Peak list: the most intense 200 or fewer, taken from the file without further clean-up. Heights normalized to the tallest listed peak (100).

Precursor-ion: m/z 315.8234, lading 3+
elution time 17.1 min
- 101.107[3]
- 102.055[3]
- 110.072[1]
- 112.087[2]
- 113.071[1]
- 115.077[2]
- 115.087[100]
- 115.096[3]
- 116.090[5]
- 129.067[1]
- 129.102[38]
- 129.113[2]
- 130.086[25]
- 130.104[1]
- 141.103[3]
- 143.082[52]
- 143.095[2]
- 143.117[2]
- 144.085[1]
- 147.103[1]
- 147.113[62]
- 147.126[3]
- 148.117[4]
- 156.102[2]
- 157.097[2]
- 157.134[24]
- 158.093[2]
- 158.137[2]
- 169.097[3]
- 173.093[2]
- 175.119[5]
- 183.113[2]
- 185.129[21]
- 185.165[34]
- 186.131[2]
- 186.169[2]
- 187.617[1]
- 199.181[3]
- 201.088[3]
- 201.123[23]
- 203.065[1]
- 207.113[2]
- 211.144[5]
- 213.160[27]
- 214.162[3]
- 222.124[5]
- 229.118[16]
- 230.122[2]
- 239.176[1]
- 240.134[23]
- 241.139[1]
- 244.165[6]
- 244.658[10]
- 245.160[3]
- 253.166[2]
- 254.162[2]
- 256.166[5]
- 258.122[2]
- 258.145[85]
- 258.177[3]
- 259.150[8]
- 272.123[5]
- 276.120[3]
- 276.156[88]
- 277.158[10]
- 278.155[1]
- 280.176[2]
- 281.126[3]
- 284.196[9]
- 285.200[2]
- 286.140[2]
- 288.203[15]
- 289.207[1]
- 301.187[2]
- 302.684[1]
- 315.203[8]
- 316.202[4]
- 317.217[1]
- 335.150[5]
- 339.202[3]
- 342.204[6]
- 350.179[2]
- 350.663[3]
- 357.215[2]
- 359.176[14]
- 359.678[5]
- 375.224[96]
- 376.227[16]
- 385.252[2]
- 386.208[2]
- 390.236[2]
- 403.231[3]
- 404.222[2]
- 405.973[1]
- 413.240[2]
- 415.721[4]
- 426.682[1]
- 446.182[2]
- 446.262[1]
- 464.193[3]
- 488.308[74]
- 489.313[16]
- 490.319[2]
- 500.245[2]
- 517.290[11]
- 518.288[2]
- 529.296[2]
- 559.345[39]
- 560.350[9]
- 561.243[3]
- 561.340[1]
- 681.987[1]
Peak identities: 102.055 Imm-E | 112.087 Imm-R-NH3 | 129.113 Imm-R | 158.093 y(1)-NH3 | 175.119 y(1) | 201.123 a(2) | 229.118 b(2) | 230.122 b(2) iso1 | 272.123 y(4)-H2O(2+) | 281.126 y(4)(2+) | 335.150 y(2) | 350.663 y(5)-NH3(2+) | 359.176 y(5)(2+) | 359.678 y(5)(2+) iso1 | 415.721 y(6)(2+) | 446.182 y(3)-H2O | 464.193 y(3) | 561.243 y(4)
First choice: DIRPEC(cam)R
ID confidence: very likely, 90%
Calculated monoisotopic mass: 944.4498 Da | Bond coverage: 6 of 6 | Observed mass: 944.448 Da | Order not fixed by the main ion series: none

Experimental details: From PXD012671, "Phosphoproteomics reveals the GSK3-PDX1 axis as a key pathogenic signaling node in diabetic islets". Organisms in this study: Homo sapiens and Mus musculus. The sample: material: pancreatic islets. Cleavage enzyme: trypsin. How were the spectra acquired? On Q Exactive, using HCD.